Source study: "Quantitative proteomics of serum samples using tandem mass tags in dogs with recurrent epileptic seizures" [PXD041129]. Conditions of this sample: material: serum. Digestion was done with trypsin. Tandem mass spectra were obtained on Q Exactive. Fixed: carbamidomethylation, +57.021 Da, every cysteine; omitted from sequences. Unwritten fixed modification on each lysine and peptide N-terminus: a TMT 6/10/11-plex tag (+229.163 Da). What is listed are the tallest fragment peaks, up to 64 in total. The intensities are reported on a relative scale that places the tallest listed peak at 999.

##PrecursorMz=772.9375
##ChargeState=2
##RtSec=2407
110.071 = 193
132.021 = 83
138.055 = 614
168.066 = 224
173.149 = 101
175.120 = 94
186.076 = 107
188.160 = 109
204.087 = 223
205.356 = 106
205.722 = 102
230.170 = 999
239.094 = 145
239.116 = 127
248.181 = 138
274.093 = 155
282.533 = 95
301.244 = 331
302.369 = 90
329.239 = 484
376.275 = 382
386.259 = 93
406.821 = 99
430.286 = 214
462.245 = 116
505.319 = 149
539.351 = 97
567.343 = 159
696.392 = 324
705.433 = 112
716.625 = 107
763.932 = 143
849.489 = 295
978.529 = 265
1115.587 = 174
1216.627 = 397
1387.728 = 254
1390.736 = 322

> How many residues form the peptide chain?
10 residues long.

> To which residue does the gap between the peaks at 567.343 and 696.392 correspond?
Observed difference: 129.049. Matching residue: glutamate (E). Residue mass: 129.043.

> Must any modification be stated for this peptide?
None.

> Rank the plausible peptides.
VTHEGSTVEK
ID confidence: near certain

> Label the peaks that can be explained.
intact tag 230.170, b1 329.239, y9 1216.627, y1 376.275, a1 301.244, b4 696.392, y6 849.489, y7 978.529, b2 430.286, immonium H 110.071, y8 1115.587, b3 567.343, y2 505.319, precursor-H2O++ 763.932, b7-H2O++ 462.245, y4 705.433, a3 539.351